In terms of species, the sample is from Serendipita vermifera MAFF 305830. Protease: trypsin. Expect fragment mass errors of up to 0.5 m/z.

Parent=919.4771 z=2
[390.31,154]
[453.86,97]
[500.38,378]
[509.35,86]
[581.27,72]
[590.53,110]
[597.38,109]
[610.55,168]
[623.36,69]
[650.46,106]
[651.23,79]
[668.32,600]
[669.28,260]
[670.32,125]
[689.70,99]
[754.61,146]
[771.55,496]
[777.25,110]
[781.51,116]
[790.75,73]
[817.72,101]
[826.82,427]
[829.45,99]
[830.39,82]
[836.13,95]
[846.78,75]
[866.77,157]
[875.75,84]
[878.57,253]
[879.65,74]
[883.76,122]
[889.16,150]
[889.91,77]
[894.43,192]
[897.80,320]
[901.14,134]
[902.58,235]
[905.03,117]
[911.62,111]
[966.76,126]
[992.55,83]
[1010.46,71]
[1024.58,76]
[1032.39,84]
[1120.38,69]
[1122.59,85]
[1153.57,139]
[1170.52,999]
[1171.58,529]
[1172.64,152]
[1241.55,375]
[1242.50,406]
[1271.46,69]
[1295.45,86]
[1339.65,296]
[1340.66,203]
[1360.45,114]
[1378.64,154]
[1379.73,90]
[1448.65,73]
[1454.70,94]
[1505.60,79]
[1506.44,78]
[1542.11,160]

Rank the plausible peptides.
APQYHAPINAGQTVGWK
Probability: 0.99

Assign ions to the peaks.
{"390.31": "y3", "590.53": "y5", "1170.52": "y11", "1241.55": "y12", "1378.64": "y13", "771.55": "y14^2", "597.38": "b5", "668.32": "b6", "878.57": "b8", "992.55": "b9", "1120.38": "b11", "1448.65": "b14", "1505.60": "b15", "829.45": "y8-17", "1153.57": "y11-17", "650.46": "b6-18", "669.28": "b6 M+1", "879.65": "b8 M+1", "1171.58": "y11 M+1", "1379.73": "y13 M+1", "1506.44": "b15 M+1"}

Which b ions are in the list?
b5, b6, b8, b9, b11, b14 and b15.